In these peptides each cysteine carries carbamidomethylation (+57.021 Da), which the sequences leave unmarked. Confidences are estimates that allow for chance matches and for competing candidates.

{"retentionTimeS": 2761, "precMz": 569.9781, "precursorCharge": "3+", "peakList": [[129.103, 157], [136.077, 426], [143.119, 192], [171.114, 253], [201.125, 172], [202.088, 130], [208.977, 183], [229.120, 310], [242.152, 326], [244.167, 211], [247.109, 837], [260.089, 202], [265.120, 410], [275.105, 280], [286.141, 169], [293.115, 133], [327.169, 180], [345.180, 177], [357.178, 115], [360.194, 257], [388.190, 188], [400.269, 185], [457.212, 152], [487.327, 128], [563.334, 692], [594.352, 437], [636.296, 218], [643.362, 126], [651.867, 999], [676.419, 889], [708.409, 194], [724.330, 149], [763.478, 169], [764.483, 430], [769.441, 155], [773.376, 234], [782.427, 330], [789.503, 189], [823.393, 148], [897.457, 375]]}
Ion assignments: {"129.103": "y1-H2O", "136.077": "imm Y", "143.119": "internal GL-CO", "171.114": "internal GL", "201.125": "internal ID-CO", "229.120": "internal ID", "244.167": "y2", "265.120": "a2", "275.105": "b2-H2O", "286.141": "internal IDG", "293.115": "b2", "388.190": "b3-H2O", "400.269": "y3", "563.334": "y4", "594.352": "y10(2+)", "651.867": "y11(2+)", "676.419": "y5", "708.409": "y12(2+)", "789.503": "y6"}
Possible peptides:
1) Q[Deamidated]YIDGLNNLIYRPK (99%)
Formula: C78H122N20O23
Taxon: Homo sapiens

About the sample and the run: Species sampled: Homo sapiens. Enzyme: trypsin. These are HCD spectra.